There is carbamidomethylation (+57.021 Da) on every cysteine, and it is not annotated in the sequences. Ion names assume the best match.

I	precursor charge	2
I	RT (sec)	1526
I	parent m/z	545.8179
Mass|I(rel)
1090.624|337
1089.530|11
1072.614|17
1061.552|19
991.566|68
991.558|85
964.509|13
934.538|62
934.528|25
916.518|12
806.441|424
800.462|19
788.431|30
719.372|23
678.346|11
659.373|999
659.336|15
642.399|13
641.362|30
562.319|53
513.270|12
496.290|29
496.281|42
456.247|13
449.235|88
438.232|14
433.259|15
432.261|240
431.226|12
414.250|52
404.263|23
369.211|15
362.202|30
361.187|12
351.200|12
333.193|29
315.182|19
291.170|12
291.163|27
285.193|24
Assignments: 291.163 = y3 +SGK, 362.202 = y4 +A, 449.235 = y5 +S, 562.319 = y6 +L, 659.373 = y7 +P, 806.441 = y8 +F, 934.538 = y9 +K, 991.558 = y10 +G, 496.281 = y10²⁺, 285.193 = b3 +VGK, 432.261 = b4 +F, 642.399 = b6 +PL, 800.462 = b8 +SA, 431.226 = y5-H2O, 641.362 = y7-H2O, 788.431 = y8-H2O, 916.518 = y9-H2O, 414.250 = b4-H2O, 404.263 = a4, 1090.624 = p, 333.193 = internal GKF, 369.211 = internal PLSA, 456.247 = internal PLSAS, 513.270 = internal PLSASG
Proposed peptides: {"VGKFPLSASGK": 0.99}
Modified residues: none
Formula: C50H83N13O14
Share of listed intensity explained: 89%
Bonds covered: 8 of 10
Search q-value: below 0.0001
Species: Chryseobacterium nematophagum

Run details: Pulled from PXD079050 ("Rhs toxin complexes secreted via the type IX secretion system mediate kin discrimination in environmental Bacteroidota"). Sample: Chryseobacterium nematophagum. Cleaved with trypsin. The instrument in this experiment was timsTOF HT.